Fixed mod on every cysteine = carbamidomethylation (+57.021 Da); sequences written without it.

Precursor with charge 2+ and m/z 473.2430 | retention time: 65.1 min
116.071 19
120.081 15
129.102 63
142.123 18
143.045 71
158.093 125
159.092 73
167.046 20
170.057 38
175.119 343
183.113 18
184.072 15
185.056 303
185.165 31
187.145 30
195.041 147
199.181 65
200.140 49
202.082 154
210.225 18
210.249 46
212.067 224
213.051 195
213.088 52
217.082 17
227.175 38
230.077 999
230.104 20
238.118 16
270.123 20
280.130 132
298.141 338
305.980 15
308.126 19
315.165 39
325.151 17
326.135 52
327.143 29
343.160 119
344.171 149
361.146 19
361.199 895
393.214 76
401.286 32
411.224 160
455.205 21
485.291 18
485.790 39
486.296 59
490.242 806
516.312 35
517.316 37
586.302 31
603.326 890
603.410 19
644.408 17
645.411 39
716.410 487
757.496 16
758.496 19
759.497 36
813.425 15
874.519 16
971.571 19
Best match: DNLLEWR (confidence 99%)
Elemental formula: C42H64N12O13
Calculated monoisotopic mass: 944.4716 Da
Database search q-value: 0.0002
Measured neutral mass: 944.471 Da
Stretches of unproven order: D1-N2
Peaks accounted for:
* 158.093 = y1-NH3
* 159.092 = imm W
* 175.119 = y1
* 199.181 = internal LL-CO
* 202.082 = a2
* 212.067 = b2-H2O
* 213.051 = b2-NH3
* 227.175 = internal LL
* 230.077 = b2
* 315.165 = a3
* 325.151 = b3-H2O
* 326.135 = b3-NH3
* 343.160 = b3
* 344.171 = y2-NH3
* 361.199 = y2
* 490.242 = y3
* 586.302 = y4-NH3
* 603.326 = y4
* 716.410 = y5
* 813.425 = y6-NH3

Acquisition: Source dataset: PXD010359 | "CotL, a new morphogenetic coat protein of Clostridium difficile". Species: Clostridioides difficile 630. The sample: strain: 630; material: spores; extract: total spore proteins, urea 8 M. Enzyme: trypsin. Note that the data were acquired on Q Exactive HF with HCD fragmentation.